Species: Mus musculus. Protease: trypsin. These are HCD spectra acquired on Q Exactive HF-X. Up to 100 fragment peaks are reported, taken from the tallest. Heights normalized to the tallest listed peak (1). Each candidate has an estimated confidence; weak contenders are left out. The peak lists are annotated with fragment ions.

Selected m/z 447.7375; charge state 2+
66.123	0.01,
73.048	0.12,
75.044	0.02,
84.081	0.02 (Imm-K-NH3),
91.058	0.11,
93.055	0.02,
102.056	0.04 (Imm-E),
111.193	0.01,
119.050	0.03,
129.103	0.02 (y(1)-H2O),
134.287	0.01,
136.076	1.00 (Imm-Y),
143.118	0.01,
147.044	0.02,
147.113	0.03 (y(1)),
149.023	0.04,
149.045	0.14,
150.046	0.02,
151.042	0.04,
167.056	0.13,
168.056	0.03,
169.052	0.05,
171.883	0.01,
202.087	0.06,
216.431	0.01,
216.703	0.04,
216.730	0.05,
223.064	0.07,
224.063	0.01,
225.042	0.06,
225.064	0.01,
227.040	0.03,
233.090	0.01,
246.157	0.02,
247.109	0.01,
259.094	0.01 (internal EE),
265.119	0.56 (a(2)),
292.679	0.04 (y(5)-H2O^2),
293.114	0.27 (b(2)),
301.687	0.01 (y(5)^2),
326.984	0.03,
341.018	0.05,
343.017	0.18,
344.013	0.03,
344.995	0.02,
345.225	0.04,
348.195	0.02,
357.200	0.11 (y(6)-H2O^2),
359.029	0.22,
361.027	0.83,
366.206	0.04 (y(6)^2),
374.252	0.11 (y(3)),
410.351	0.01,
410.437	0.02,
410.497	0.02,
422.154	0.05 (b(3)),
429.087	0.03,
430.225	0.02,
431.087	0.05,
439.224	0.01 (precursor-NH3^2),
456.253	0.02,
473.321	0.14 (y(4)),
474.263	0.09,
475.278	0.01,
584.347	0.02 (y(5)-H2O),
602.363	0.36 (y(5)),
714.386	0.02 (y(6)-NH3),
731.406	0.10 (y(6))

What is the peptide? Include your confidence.
YEEVARK (confidence 98%)

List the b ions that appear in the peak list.
b2 and b3.